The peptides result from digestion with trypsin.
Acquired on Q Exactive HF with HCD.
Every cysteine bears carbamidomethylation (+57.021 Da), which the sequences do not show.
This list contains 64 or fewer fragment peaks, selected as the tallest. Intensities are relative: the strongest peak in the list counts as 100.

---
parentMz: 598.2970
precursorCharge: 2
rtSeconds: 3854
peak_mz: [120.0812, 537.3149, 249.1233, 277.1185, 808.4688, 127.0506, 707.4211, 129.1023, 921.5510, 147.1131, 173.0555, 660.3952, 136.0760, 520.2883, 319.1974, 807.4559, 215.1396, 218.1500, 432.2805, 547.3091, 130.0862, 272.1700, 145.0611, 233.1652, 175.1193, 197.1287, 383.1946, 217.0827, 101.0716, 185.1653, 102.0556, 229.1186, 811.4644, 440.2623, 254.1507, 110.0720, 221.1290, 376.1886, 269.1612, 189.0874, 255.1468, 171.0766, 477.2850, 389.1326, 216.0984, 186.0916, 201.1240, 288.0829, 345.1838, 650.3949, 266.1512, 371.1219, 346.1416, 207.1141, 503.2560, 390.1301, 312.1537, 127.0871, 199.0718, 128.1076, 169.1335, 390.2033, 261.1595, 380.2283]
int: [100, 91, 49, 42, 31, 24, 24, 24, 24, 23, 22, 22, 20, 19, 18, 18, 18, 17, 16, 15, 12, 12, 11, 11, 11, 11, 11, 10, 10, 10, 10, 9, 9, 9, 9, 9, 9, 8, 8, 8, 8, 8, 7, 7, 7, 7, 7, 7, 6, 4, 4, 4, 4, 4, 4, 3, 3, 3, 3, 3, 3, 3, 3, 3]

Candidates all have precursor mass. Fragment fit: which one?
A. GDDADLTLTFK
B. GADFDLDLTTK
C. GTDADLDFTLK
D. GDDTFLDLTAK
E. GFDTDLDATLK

Answer: D, GDDTFLDLTAK. How many b and y ions match? 3 for A, 1 for B, 1 for C, 10 for D and 4 for E.

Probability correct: 99%
Identified fragments:
- 120.08: imm(F)
- 129.10: y1-H2O
- 130.09: y1-NH3
- 145.06: a2
- 147.11: y1
- 173.06: b2
- 201.12: y2-NH3
- 218.15: y2
- 288.08: b3
- 319.20: y3
- 371.12: b4-H2O
- 376.19: internal FLD
- 389.13: b4
- 432.28: y4
- 547.31: y5
- 660.40: y6
- 807.46: y7